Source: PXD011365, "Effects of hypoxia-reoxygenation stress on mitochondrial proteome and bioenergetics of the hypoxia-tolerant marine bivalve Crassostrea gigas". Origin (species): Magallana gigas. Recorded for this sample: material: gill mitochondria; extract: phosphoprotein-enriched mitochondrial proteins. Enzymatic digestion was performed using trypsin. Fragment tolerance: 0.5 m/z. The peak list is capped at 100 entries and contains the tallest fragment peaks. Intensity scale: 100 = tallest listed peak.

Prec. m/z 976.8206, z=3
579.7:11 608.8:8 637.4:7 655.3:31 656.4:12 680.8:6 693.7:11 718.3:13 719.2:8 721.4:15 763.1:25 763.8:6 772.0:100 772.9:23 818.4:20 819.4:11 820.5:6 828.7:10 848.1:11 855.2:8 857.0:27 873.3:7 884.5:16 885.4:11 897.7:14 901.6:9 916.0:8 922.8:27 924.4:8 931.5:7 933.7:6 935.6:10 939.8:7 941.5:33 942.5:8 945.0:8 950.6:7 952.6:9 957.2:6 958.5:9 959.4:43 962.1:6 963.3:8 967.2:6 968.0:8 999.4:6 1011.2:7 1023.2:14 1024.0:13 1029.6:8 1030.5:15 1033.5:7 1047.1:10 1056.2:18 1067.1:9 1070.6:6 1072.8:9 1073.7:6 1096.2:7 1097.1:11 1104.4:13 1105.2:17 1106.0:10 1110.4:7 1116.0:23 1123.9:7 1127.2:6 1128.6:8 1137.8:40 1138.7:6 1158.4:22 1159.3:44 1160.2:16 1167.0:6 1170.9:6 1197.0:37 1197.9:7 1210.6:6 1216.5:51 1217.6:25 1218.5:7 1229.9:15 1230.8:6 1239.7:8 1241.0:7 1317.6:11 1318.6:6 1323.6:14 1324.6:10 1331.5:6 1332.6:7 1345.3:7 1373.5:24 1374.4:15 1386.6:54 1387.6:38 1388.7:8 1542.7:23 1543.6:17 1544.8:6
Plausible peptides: unidentified
Observed mass: 2927.440 Da